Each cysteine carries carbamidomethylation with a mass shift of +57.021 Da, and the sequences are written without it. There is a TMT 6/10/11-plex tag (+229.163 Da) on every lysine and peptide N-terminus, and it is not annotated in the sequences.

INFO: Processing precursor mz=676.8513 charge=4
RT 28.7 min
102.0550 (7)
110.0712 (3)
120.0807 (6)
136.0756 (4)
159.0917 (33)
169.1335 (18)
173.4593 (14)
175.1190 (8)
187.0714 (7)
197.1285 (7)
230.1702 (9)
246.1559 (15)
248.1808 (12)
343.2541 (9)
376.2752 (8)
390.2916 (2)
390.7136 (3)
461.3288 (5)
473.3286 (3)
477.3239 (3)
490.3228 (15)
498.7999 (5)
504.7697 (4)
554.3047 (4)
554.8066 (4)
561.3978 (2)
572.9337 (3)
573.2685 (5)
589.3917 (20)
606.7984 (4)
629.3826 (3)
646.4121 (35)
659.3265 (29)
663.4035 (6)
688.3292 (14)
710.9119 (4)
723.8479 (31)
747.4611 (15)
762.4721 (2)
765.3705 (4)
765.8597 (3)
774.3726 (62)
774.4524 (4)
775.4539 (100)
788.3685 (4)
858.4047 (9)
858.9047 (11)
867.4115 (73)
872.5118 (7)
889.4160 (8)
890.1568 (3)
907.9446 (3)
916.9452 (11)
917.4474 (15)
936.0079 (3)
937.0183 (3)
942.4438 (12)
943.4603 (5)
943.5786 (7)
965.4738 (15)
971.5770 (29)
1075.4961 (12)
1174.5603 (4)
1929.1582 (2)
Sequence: LFVGEPVWTAYNRPADHFEAR
ID confidence: secure, 99%
Formula: C123[13C]4H183N32[15N]O33
Theoretical neutral mass: 2703.3761 Da
Precursor error: +0.0 ppm
Matched intensity: 82%
Bond coverage: 15 of 20
From protein: Acireductone dioxygenase (ADI1, Q9BV57)
Order taken from the database: N12-R13, P14-D16, H17-E19
Assignments: immonium E 102.0550, immonium H 110.0712, immonium F 120.0807, immonium Y 136.0756, immonium W 159.0917, PV-CO internal 169.1335, y1 175.1190, GE internal 187.0714, PV internal 197.1285, tag ion 230.1702, y2 246.1559, b1 343.2541, b2 490.3228, a3 561.3978, b3 589.3917, y10^2+ 606.7984, b4 646.4121, y5 659.3265, y11^2+ 688.3292, y12^2+ 723.8479, a5 747.4611, y13-H2O^2+ 765.3705, y13-NH3^2+ 765.8597, y13^2+ 774.3726, b5 775.4539, y14-H2O^2+ 858.4047, y14-NH3^2+ 858.9047, y14^2+ 867.4115, b6 872.5118, y15-H2O^2+ 907.9446, y15^2+ 916.9452, y15^2+ isotope 917.4474, y8 942.4438, a7 943.5786, y16^2+ 965.4738, b7 971.5770

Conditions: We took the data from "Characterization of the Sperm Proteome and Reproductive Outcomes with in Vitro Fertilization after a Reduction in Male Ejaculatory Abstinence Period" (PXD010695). Sample source (organism): Homo sapiens. Sample details: material: sperm from semen; clinical group: normal. Peptides were generated by digestion with trypsin. Instrument and fragmentation method: Orbitrap Fusion, HCD.